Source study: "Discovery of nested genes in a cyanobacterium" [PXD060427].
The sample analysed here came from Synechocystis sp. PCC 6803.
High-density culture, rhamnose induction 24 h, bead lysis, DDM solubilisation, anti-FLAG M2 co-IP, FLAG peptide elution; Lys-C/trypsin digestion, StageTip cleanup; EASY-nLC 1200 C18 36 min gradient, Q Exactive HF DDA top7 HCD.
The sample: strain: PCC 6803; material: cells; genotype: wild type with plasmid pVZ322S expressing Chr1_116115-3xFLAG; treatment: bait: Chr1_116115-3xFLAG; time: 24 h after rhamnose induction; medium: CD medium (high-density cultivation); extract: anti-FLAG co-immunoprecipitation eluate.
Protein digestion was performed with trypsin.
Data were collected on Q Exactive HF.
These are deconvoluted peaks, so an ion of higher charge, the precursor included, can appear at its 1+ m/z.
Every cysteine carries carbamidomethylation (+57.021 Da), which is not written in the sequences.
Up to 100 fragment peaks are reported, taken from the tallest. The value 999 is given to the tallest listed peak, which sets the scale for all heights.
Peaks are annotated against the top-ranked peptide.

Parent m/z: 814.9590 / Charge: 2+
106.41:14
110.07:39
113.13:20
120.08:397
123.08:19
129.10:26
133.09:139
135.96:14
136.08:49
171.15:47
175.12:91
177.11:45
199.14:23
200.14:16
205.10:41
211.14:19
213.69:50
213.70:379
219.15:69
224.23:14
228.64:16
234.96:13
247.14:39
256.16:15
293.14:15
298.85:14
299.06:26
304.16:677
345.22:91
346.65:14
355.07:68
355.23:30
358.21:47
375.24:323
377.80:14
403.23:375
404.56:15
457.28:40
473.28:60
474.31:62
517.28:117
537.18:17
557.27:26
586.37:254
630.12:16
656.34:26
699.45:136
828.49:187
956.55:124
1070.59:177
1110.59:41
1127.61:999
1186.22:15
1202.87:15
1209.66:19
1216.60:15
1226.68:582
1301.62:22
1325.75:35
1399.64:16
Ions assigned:
m/z 120.08: imm(F)
m/z 129.10: a2
m/z 171.15: int(VV-CO)
m/z 175.12: y1
m/z 199.14: int(VV)
m/z 205.10: int(GF)
m/z 219.15: int(FV-CO)
m/z 247.14: int(FV)
m/z 256.16: int(VVG)
m/z 304.16: b3
m/z 345.22: y3
m/z 355.23: int(IIQ)
m/z 375.24: a4
m/z 403.23: b4
m/z 473.28: y4
m/z 586.37: y5
m/z 656.34: b7-NH3
m/z 699.45: y6
m/z 828.49: y7
m/z 956.55: y8
m/z 1070.59: y9
m/z 1110.59: y10-NH3
m/z 1127.61: y10
m/z 1209.66: y11-NH3
m/z 1226.68: y11
m/z 1325.75: y12
Proposed peptides:
#1 VGFVVGNQEIIQGLR	very high, 99%
Modified residues: none
Elemental formula: C73H121N21O21
Error: -0.7 ppm
Bond coverage: 11 of 14
Protein: Aspartate aminotransferase (aspC, Q55679)
Residues: 252-266